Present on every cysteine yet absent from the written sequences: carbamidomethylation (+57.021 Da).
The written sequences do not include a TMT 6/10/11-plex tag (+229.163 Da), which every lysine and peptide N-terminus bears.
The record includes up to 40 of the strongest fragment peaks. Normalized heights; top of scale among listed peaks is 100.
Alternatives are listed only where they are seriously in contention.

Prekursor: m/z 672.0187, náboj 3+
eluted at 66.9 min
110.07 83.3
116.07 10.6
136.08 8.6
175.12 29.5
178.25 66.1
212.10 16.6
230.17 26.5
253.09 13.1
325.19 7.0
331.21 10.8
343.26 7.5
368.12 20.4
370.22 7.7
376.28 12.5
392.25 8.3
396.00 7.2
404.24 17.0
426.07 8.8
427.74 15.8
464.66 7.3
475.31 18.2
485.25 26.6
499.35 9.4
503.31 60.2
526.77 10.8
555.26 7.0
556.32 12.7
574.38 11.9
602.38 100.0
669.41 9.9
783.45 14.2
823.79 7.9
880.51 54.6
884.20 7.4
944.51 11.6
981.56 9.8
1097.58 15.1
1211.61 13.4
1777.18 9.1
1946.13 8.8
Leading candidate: SSVVHDDTPNIQGM[Oxidation]IR, 0.90; alternatively SSVVHDDTP[Oxidation]NIQGMIR, 0.05
The site of the modification is ambiguous.
Modifications: oxidation on M14; Error: +9.4 ppm; Share of listed intensity explained: 74%; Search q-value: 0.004; Source protein: Large ribosomal subunit protein uL30 (rpmD, B8G1Y4); Position in protein: 32-47; Protein's organism: Desulfitobacterium hafniense; Specificity: one end was not made by the enzyme; Order not fixed by the main ion series: S1-S2, P9-I15
Peak assignments, taking the likeliest candidate: 602.38 [b4], 110.07 [imm(H)], 503.31 [b3], 880.51 [y8-64], 175.12 [y1], 485.25 [b7^2+], 230.17 [cleaved tag], 368.12 [int. HDD], 475.31 [a3], 404.24 [b2], 212.10 [int. PN], 427.74 [b6^2+], 783.45 [y7-64], 1211.61 [y11-64], 253.09 [int. HD], 556.32 [y5-64], 574.38 [a4], 944.51 [y8], 526.77 [b8-18^2+], 669.41 [y6-64], 981.56 [y9-64], 370.22 [b5^2+], 325.19 [int. PNI]

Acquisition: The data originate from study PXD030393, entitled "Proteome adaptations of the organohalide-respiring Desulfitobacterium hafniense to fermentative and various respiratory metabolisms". Derived from Desulfitobacterium hafniense DCB-2. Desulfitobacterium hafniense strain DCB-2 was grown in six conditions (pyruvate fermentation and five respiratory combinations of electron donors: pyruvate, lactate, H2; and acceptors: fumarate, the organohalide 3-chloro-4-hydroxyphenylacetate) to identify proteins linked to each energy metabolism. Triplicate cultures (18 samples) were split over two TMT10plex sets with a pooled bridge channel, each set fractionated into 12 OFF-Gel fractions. Sample details: strain: DCB-2; material: cells; extract: OFF-Gel peptide fraction; fraction: 04. Digestion was done with trypsin. How were the spectra acquired? On Orbitrap Fusion Lumos, using HCD.